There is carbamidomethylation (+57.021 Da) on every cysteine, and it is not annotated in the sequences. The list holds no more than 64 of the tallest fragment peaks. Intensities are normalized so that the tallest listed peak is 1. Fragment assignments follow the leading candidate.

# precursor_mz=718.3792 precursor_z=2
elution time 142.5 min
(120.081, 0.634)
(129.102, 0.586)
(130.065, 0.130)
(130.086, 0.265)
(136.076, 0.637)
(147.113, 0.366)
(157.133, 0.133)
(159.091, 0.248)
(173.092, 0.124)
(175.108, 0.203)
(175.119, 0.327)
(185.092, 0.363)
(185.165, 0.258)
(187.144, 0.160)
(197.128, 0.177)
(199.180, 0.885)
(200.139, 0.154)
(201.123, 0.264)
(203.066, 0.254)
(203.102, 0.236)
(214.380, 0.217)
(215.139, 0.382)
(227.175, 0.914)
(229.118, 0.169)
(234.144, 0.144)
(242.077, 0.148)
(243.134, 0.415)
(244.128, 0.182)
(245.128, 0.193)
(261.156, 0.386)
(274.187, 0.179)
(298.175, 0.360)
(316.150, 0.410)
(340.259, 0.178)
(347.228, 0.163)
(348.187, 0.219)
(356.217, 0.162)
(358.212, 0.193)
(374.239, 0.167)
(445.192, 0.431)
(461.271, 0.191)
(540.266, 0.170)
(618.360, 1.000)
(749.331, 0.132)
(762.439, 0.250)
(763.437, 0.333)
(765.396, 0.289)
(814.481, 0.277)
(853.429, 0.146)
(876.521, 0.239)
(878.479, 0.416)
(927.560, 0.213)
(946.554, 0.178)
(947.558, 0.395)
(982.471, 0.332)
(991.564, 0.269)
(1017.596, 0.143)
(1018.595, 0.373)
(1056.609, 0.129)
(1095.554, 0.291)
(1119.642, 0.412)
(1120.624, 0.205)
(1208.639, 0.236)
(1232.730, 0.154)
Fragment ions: 120.081 (F immonium); 129.102 (y(1)-18); 130.086 (y(1)-17); 147.113 (y(1)); 203.066 (b(2)); 244.128 (y(2)-17); 261.156 (y(2)); 316.150 (b(3)); 356.217 (internal-LEI); 358.212 (internal-PFL); 374.239 (y(3)); 445.192 (b(4)); 540.266 (b(5)-18); 618.360 (y(5)); 765.396 (y(6)); 814.481 (y(7)-64); 878.479 (y(7)); 927.560 (y(8)-64); 991.564 (y(8)); 1056.609 (y(9)-64)
Top candidate: SDLEILM[Oxidation]PFLNK
Confidence: confident
Error: +0.7 ppm
Explained intensity: 36%
Residues the ladder does not order: S1-D2, P8-F9

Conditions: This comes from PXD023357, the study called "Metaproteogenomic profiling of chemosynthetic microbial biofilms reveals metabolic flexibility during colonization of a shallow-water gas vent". The sample: organism: microbial mat metagenome (Epsilon- and Gammaproteobacteria); material: filamentous microbial biofilm; setting: shallow-water marine gas vent, about 3 m depth; extract: total protein, Laemmli buffer and urea, in-gel trypsin digest; method: label-free nanoLC-MS/MS, C18, Q Exactive HF, data-dependent acquisition. Protease for the digest: trypsin.